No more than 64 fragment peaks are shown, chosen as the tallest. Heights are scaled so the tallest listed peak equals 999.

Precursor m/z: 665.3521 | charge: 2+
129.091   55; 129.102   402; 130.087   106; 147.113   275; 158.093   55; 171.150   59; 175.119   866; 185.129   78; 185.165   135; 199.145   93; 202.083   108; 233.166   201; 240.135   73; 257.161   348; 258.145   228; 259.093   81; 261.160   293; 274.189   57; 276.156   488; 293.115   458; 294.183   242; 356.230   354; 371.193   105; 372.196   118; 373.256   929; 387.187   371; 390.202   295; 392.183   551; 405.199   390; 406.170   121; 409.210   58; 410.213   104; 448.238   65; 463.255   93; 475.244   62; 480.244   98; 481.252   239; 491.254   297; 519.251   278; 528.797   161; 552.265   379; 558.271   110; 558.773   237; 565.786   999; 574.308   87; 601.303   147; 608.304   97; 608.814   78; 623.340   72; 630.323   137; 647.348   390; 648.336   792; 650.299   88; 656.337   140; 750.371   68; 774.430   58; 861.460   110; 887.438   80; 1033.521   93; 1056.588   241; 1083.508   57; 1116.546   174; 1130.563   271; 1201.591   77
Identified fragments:
175.12	y1 +R
475.24	y3 +HY
574.31	y4 +V
774.43	y6 +SI
861.46	y7 +S
1033.52	y9 +GN(deam)
1130.56	y10 +P
565.79	y10++
1201.59	y11 +A
601.30	y11++
158.09	y1-NH3
Proposed peptide: KAPGN(deam)SSIVHYR
Match confidence: fairly high
Other candidates: none
Modifications: deamidation on N5 | Theoretical neutral mass: 1328.6837 Da | Intensity explained: 20% | Bonds covered: 8 of 11 | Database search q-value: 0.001 | From protein: Large ribosomal subunit protein eL34 (rpl34e, Q6LZK0) | Position in protein: 17-28 | Protein's organism: Methanococcus maripaludis | Order taken from the database: G4-N5, S7-I8, H10-Y11

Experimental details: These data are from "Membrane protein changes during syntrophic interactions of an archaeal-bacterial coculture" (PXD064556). Species in the dataset: Nitratidesulfovibrio vulgaris str. Hildenborough and Methanococcus maripaludis S2. Experimental condition: treatment: monoculture; material: whole cells; medium: CCMA medium, anaerobic, 37 °C; time: stationary phase. Proteolysis: trypsin. Acquired on Orbitrap Exploris 480 with HCD.